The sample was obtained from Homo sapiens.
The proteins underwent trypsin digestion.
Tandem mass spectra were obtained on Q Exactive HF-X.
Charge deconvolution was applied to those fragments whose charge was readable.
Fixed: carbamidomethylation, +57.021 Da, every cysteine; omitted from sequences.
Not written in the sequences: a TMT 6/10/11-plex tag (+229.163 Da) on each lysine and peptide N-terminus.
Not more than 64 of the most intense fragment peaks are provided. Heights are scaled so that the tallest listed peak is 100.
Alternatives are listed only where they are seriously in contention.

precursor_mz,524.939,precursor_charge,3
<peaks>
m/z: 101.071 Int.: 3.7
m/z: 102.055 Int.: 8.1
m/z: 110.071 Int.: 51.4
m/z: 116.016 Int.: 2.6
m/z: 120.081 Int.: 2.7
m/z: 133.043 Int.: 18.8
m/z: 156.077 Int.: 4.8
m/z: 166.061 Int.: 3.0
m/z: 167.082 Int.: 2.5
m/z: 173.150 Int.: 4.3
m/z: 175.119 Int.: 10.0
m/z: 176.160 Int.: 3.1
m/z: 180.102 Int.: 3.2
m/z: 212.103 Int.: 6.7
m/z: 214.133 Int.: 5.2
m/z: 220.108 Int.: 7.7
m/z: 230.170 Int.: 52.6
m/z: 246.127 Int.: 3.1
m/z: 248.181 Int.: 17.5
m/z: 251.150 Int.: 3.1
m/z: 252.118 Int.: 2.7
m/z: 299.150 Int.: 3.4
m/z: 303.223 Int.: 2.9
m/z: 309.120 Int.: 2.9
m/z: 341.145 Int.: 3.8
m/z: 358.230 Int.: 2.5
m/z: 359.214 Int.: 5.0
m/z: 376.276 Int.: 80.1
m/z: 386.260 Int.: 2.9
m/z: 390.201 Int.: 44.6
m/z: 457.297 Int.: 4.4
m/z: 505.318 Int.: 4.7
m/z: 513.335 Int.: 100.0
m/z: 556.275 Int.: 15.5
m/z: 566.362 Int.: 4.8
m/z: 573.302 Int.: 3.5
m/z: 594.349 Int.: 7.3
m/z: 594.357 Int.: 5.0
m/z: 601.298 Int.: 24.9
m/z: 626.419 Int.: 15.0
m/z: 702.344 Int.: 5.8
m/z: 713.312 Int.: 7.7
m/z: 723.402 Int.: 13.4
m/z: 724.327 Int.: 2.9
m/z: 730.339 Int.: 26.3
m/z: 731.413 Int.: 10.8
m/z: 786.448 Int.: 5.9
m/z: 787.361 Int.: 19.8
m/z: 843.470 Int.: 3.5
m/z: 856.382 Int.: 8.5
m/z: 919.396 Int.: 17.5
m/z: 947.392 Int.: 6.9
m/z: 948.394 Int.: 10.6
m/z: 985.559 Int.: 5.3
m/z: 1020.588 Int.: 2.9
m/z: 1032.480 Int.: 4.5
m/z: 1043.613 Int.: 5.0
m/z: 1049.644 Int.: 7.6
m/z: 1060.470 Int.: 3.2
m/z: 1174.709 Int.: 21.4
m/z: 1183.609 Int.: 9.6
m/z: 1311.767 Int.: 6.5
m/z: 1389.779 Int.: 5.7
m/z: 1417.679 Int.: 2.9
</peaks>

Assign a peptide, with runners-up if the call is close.
#1 CPNEGCLHK (99%)

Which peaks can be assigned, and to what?
102.06  immonium E
110.07  immonium H
133.04  immonium C(cam)
212.10  internal-PN
230.17  whole tag
251.15  internal-LH
341.15  internal-PNE
376.28  y1
390.20  b1
513.34  y2
573.30  a3
601.30  b3
626.42  y3
702.34  a4
713.31  b4-NH3
730.34  b4
786.45  y4
787.36  b5
843.47  y5
919.40  a6
947.39  b6
1032.48  a7
1060.47  b7
1183.61  y8

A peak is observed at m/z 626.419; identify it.
m/z 626.419 is due to y3, that is, the last 3 residues (LHK), charge 1+.

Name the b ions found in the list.
b1, b3, b4, b5, b6 and b7.

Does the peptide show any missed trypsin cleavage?
There are none.